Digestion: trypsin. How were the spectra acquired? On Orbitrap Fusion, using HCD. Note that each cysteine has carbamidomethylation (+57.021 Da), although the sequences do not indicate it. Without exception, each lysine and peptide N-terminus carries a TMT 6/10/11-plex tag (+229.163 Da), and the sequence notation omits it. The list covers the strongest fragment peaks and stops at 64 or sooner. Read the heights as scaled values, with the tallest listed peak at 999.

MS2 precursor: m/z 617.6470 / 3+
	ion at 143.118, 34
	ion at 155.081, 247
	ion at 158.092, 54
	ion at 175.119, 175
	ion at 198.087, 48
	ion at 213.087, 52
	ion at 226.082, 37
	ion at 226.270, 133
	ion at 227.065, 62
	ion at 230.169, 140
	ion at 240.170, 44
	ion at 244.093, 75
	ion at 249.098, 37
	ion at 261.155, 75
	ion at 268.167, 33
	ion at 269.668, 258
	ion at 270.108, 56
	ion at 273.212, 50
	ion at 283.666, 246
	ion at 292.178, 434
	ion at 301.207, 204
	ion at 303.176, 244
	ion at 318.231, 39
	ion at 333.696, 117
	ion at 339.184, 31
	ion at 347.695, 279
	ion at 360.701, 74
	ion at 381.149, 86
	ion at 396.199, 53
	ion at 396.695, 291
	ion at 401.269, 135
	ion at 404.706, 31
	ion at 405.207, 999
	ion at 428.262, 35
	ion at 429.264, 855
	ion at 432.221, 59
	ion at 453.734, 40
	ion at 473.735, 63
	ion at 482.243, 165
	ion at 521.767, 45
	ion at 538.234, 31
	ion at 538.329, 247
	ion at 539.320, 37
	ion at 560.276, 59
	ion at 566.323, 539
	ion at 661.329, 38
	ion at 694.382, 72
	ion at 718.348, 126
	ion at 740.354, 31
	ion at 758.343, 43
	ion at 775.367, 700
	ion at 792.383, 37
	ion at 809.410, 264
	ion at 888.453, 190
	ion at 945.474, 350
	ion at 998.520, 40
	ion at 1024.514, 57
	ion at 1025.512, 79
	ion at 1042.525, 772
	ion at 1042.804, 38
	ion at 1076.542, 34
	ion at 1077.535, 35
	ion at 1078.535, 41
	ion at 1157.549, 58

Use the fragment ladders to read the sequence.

For the precursor at m/z 617.6470 in charge state 3+, the neutral mass is 1849.919 Da.

The y series is read from the C-terminus and starts from water plus a proton (19.018):
y1 175.119: +156.101 = R
y(n) 303.176: +128.057 = a gap that fits Q, or A + G (order open)
y(n) 432.221: +129.045 = E
y(n) 560.276: +128.055 = Q
y(n) 661.329: +101.053 = T
y(n) 718.348: +57.019 = G
y(n) 775.367: +57.019 = G
y(n) 888.453: +113.086 = L/I
y(n) 945.474: +57.021 = G
y(n) 1042.525: +97.051 = P
y(n) 1157.549: +115.024 = D
How far from the last y ion to MH+? 693.38 = a gap (residues unknown)

We read the b series from the N-terminus, starting from a proton (1.007):
b1 301.207: +300.200 = A with the terminal +229.16
b2 429.264: +128.057 = Q
b3 566.323: +137.059 = H
b4 694.382: +128.059 = Q
b5 809.410: +115.028 = D

These singly charged ions give only part of the sequence: AQHQDPGLGGTQE[128.057 Da]R. Each L may be isoleucine.

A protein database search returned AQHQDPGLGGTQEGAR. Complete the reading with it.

Gap 128.057 -> GA (128.059)
Whole peptide: calculated 1849.923 Da, measured 1849.919.

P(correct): 99%
Identified fragments:
m/z 155.081: internal-PG
m/z 158.092: y1-NH3
m/z 175.119: y1
m/z 213.087: internal-DP
m/z 230.169: cleaved tag
m/z 244.093: internal-QD
m/z 268.167: internal-PGL
m/z 270.108: internal-DPG
m/z 273.212: a1
m/z 283.666: b3²⁺
m/z 301.207: b1
m/z 303.176: y3
m/z 339.184: b4-NH3²⁺
m/z 347.695: b4²⁺
m/z 381.149: internal-HQD
m/z 396.199: b5-H2O²⁺
m/z 396.695: b5-NH3²⁺
m/z 401.269: a2
m/z 405.207: b5²⁺
m/z 429.264: b2
m/z 432.221: y4
m/z 453.734: b6²⁺
m/z 473.735: b7-NH3²⁺
m/z 482.243: b7²⁺
m/z 521.767: y11²⁺
m/z 538.329: a3
m/z 560.276: y5
m/z 566.323: b3
m/z 661.329: y6
m/z 694.382: b4
m/z 718.348: y7
m/z 758.343: y8-NH3
m/z 775.367: y8
m/z 792.383: b5-NH3
m/z 809.410: b5
m/z 888.453: y9
m/z 945.474: y10
m/z 1024.514: y11-H2O
m/z 1042.525: y11
m/z 1157.549: y12